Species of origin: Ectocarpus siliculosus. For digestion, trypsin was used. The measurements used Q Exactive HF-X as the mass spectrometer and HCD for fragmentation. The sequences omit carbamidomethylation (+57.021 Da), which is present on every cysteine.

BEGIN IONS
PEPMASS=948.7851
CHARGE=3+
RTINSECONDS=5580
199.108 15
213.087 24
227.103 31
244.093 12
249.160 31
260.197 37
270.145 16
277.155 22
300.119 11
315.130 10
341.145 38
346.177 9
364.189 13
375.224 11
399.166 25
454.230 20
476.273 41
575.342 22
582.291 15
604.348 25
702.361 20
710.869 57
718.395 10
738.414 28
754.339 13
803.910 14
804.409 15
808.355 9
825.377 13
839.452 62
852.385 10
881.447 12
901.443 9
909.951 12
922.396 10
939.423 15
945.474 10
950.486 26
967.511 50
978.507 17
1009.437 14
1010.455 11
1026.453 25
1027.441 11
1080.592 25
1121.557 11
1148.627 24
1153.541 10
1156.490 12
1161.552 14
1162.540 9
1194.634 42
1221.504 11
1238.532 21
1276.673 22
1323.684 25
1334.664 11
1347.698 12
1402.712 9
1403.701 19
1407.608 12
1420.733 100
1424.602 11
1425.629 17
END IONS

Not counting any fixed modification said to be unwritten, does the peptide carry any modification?
Nope.

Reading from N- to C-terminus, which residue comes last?
K, lysine.

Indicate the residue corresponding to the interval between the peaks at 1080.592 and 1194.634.
gap=114.042; residue=asparagine (N); residue mass=114.043

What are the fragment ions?
  260.197 y2+
  375.224 y3+
  476.273 y4+
  575.342 y5+
  839.452 y7+
  967.511 y8+
  1080.592 y9+
  1194.634 y10+
  1323.684 y11+
  1420.733 y12+
  710.869 y12++
  803.910 y13++
  909.951 y15++
  277.155 b2+
  364.189 b3+
  754.339 b6+
  825.377 b7+
  939.423 b8+
  1026.453 b9+
  1238.532 b11+
  1424.602 b12+
  950.486 y8-NH3+
  1402.712 y12-H2O+
  1403.701 y12-NH3+
  702.361 y12-NH3++
  901.443 y15-NH3++
  346.177 b3-H2O+
  808.355 b7-NH3+
  922.396 b8-NH3+
  1009.437 b9-NH3+
  1221.504 b11-NH3+
  249.160 a2+
  199.108 PE-CO internal
  213.087 PD internal
  227.103 PE internal
  244.093 NE internal
  300.119 SPD internal
  315.130 NEA internal
  341.145 PEN internal
  399.166 PDW internal
  454.230 PENL internal
  582.291 PENLQ internal
  804.409 y13++ isotope

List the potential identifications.
1) IYSFNEANSPDWPENLQTYVTDLK [0.99]

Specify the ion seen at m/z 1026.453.
The identity of the m/z 1026.453 peak is b9+: the first 9 residues (IYSFNEANS), charge 1+.

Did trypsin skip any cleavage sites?
Missed cleavages: none.

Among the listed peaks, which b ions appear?
b2, b3, b6, b7, b8, b9, b11 and b12.

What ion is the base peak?
The ion observed at m/z 1420.733 is y12+. It represents the last 12 residues (PENLQTYVTDLK), charge 1+.